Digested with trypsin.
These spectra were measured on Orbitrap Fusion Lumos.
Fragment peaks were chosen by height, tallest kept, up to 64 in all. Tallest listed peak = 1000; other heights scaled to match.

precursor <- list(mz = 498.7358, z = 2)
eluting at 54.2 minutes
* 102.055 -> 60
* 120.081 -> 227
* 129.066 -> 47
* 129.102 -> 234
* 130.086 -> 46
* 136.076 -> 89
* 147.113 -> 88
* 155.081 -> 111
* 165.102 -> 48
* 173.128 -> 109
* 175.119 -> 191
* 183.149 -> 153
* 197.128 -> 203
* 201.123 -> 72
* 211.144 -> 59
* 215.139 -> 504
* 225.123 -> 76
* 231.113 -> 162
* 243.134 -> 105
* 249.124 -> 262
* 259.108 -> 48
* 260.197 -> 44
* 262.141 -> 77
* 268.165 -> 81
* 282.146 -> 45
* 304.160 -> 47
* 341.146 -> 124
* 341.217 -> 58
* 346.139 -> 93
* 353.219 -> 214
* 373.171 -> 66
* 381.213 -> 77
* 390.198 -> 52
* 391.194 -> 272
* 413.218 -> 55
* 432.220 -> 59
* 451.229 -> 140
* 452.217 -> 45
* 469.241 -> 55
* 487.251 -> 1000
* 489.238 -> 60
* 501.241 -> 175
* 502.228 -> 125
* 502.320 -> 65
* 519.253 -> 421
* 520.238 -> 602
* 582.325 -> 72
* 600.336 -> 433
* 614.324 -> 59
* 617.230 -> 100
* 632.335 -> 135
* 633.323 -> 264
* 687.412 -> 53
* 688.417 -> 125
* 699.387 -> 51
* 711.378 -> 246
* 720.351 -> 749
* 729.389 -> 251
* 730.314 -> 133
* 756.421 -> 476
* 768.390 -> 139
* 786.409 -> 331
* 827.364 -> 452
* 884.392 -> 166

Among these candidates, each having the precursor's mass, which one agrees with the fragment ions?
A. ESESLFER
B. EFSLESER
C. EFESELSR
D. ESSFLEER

EFSLESER, candidate B. Matched b and y ions by option: 3 for A, 6 for B, 2 for C and 2 for D.

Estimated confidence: 99%
Peak identities: 720.35 -> y6 | 520.24 -> y4 | 391.19 -> y3 | 633.32 -> y5 | 249.12 -> a2 | 120.08 -> Imm-F | 175.12 -> y1 | 502.23 -> y4-H2O | 346.14 -> b3-H2O | 102.06 -> a1 | 259.11 -> b2-H2O | 304.16 -> y2